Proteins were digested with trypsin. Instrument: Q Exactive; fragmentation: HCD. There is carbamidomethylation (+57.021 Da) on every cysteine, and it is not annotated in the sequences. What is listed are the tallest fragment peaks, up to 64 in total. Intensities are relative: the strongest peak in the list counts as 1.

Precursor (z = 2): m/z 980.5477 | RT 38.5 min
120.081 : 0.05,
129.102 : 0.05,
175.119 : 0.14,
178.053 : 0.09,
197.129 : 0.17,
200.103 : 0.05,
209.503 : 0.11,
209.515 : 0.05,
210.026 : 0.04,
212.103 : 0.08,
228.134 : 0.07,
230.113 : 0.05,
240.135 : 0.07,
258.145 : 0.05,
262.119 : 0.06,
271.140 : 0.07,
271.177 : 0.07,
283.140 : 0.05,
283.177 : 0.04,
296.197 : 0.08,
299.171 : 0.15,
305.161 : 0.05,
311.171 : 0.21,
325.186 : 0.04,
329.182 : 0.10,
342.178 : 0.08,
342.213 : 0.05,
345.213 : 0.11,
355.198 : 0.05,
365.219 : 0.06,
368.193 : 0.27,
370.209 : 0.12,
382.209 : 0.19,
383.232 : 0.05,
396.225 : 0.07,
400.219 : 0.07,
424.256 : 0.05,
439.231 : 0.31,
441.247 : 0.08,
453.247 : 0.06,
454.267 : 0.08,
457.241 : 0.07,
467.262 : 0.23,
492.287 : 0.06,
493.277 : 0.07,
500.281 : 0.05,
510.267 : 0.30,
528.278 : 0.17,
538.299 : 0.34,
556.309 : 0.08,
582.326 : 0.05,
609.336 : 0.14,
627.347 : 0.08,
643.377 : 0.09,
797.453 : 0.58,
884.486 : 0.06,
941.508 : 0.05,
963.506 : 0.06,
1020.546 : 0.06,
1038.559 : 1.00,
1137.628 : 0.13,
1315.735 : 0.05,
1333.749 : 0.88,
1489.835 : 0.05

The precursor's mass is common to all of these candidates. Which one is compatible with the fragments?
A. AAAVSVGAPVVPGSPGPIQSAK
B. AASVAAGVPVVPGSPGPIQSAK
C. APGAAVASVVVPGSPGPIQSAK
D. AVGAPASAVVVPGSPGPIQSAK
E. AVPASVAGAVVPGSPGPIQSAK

Chosen: B (AASVAAGVPVVPGSPGPIQSAK).

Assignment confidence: almost certain
Identified fragments: y_1-H2O (129.102), internal-VP (197.129), internal-AAG (200.103), b_3-H2O (212.103), internal-AGV (228.134), b_3 (230.113), internal-ASV-H2O (240.135), internal-ASV (258.145), internal-VPV (296.197), internal-VAAG (299.171), b_4-H2O (311.171), internal-AGVP (325.186), b_4 (329.182), internal-PGPI (365.219), b_5-H2O (382.209), internal-GPIQ (396.225), b_5 (400.219), b_6-H2O (453.247), internal-PGPIQ (493.277), a_7 (500.281), b_7-H2O (510.267), b_7 (528.278), b_8-H2O (609.336), b_8 (627.347), y_6 (643.377), y_8 (797.453), y_9 (884.486), y_10 (941.508), y_11-H2O (1020.546), y_11 (1038.559), y_12 (1137.628), y_14-H2O (1315.735), y_14 (1333.749), y_16 (1489.835)